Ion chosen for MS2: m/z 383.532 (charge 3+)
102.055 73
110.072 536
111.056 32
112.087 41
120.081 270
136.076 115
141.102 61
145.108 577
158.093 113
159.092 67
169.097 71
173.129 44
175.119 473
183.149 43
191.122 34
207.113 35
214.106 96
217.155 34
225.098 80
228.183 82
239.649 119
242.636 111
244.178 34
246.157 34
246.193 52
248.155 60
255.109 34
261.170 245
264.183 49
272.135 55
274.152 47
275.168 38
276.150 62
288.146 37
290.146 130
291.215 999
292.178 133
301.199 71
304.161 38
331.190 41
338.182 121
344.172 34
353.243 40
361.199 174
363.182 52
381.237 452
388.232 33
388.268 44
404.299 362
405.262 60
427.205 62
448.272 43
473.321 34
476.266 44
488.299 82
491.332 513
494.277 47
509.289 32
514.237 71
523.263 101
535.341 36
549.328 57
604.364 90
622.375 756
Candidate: (itraq4)-FLTESHDR
ID confidence: very high
Close rivals: none in contention
Calculated monoisotopic mass: 1147.5744 Da; Matched intensity: 33%; Backbone bonds with an ion: 6 of 7; Residues whose order the peaks leave open: T3-E4
Explained peaks:
175.119,y1
290.146,y2
427.205,y3
214.106,y3^2
514.237,y4
292.178,b1
405.262,b2
158.093,y1-NH3
272.135,y2-H2O
488.299,b3-H2O
264.183,a1
102.055,immonium E
110.072,immonium H
112.087,immonium R-NH3
120.081,immonium F
145.108,cleaved tag

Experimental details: Source species: Mus musculus. Conditions of this sample: material: sperm; itraq mix: Cmtm4 knockout and wild type. Protease: trypsin. The data come from Q Exactive.